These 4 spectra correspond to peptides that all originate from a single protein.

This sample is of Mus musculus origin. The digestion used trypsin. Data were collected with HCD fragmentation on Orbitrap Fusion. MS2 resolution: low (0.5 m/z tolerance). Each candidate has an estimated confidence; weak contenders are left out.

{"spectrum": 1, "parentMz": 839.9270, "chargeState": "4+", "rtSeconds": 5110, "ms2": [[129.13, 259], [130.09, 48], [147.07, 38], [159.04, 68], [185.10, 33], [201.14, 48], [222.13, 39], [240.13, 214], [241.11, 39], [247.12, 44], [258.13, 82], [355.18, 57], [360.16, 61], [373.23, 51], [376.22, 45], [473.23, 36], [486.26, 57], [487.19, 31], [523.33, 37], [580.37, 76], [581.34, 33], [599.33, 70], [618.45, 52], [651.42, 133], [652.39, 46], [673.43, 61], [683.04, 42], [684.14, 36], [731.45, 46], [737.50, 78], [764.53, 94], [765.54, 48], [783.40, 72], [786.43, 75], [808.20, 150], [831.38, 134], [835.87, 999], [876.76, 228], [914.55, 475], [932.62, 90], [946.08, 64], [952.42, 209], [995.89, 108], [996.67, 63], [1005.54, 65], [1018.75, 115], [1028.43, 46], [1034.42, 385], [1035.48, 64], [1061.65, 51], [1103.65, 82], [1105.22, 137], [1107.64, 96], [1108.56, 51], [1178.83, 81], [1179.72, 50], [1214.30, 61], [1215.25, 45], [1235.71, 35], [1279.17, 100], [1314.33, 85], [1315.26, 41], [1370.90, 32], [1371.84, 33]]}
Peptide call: EKDMLLAEAFSLKQQMEEKDLDIAGFTQK
Match confidence: 99%
Interpreted peaks: y1-H2O = 129.13; y1 = 147.07; b2-H2O = 240.13; b2 = 258.13; b3-H2O = 355.18; b3 = 373.23; y3 = 376.22; b4-H2O = 486.26; y4 = 523.33; y5 = 580.37; y5 isotope = 581.34; b5-H2O = 599.33; y6 = 651.42; y6 isotope = 652.39; y12 2+ = 683.04; y7 = 764.53; y7 isotope = 765.54; parent-H2O 4+ = 835.87; y23 3+ or y15 2+ = 876.76; y24 3+ = 914.55; b16 2+ = 932.62; y26 3+ = 995.89; y19 2+ = 1105.22; y10 = 1107.64; y10 isotope = 1108.56; y20 2+ = 1178.83; y21 2+ = 1214.30; y23 2+ = 1314.33; y24 2+ = 1370.90

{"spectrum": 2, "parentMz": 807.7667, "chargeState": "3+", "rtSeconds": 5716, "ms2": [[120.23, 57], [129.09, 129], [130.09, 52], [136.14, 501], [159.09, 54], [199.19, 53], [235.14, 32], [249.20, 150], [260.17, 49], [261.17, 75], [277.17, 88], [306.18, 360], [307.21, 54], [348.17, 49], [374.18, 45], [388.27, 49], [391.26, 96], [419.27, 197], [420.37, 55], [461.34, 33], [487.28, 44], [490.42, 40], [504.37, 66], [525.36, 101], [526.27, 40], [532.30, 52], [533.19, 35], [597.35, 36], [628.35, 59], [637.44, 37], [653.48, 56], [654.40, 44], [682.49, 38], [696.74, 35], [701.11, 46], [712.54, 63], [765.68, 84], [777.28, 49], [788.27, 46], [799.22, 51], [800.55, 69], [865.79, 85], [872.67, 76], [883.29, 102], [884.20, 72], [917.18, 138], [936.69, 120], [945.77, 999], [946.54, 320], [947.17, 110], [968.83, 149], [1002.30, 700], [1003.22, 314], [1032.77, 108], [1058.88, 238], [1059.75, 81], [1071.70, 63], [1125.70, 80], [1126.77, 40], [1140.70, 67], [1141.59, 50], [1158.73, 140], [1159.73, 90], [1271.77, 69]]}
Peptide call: AAYLLGCSLEELSSAIFKHQLK
Match confidence: 99%
Interpreted peaks: imm(F) = 120.23; y1-H2O = 129.09; imm(Y) = 136.14; y2 = 260.17; b3 = 306.18; y3 = 388.27; a4 = 391.26; b4 = 419.27; b4 isotope = 420.37; y4 = 525.36; y4 isotope = 526.27; b5 = 532.30; y5 = 653.48; y12 2+ = 701.11; y13 2+ = 765.68; y6 = 800.55; y15 2+ = 865.79; y16 2+ = 917.18; y17-H2O 2+ = 936.69; y17 2+ = 945.77; y18 2+ = 1002.30; y19 2+ = 1058.88; y9 = 1071.70; y10 = 1158.73; y10 isotope = 1159.73; y11 = 1271.77

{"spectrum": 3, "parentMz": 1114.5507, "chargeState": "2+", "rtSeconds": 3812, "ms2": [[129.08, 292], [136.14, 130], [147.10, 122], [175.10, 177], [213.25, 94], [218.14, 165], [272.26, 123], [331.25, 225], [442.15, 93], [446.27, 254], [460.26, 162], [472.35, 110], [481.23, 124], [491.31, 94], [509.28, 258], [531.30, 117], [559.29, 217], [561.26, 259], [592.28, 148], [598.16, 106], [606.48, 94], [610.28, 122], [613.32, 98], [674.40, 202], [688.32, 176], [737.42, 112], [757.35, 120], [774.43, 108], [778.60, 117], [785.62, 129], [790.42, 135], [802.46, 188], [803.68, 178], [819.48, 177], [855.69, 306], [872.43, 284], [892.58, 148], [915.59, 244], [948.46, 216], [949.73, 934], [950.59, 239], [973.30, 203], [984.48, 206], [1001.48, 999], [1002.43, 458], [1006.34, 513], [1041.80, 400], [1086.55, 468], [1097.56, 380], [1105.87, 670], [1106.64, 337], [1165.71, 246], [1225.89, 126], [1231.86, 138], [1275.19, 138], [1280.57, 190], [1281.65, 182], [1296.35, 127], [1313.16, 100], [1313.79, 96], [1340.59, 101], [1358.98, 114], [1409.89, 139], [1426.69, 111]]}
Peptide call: KAMEVEMEDLHLQIDDIAK
Match confidence: 99%
Interpreted peaks: y1-H2O = 129.08; y1 = 147.10; y2 = 218.14; y3 or b3 = 331.25; b4-H2O = 442.15; y4 = 446.27; b4 = 460.26; a5 = 531.30; b5 = 559.29; y5 = 561.26; y6 = 674.40; b6 = 688.32; y7 = 802.46; b7 = 819.48; y8 = 915.59; b8 = 948.46; y16 2+ or b16 2+ = 949.73; b17 2+ or y17-H2O 2+ = 1006.34; b18 2+ or y18-H2O 2+ = 1041.80; parent-H2O 2+ = 1105.87; y10 = 1165.71; y11 = 1280.57; y11 isotope = 1281.65; y12 = 1409.89; b12 = 1426.69

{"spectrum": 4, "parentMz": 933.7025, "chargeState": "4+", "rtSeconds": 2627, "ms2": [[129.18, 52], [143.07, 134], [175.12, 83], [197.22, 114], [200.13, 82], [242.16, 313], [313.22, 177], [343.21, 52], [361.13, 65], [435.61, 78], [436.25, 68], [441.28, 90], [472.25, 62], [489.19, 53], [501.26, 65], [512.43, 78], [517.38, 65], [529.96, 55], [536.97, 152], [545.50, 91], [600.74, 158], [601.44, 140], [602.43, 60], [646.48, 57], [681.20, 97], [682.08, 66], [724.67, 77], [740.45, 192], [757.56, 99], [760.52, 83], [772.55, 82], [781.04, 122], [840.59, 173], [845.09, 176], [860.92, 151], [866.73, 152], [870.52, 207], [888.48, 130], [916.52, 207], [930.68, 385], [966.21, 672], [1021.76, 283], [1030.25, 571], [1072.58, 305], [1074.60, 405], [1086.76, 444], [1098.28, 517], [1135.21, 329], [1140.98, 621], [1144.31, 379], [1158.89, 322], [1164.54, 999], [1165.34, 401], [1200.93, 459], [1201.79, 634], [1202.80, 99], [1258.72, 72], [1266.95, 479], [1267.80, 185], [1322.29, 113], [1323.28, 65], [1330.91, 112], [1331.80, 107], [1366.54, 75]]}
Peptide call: AAVAQASRDMAQMNDLQAQIEESNKEKQELQEK
Match confidence: 99%
Interpreted peaks: y1-H2O = 129.18; b2 = 143.07; b3 = 242.16; b4 = 313.22; b5 = 441.28; b10 2+ = 501.26; b6 = 512.43; y4 = 517.38; b11 2+ = 536.97; b12 2+ = 600.74; y5 = 646.48; y11 2+ or y17-H2O 3+ = 681.20; b15 2+ = 781.04; y21 3+ = 845.09; y14 2+ = 866.73; b9 = 870.52; y15 2+ = 930.68; y16 2+ = 966.21; y17 2+ = 1030.25; b11 = 1072.58; y27 3+ = 1074.60; y18 2+ = 1086.76; y28 3+ = 1098.28; y29 3+ = 1140.98; y19 2+ = 1144.31; y30 3+ = 1164.54; y20 2+ = 1200.93; y21 2+ = 1266.95; y22 2+ = 1330.91; y23 2+ = 1366.54

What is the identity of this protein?
Unconventional myosin-XVIIIa (Myo18a, Q9JMH9).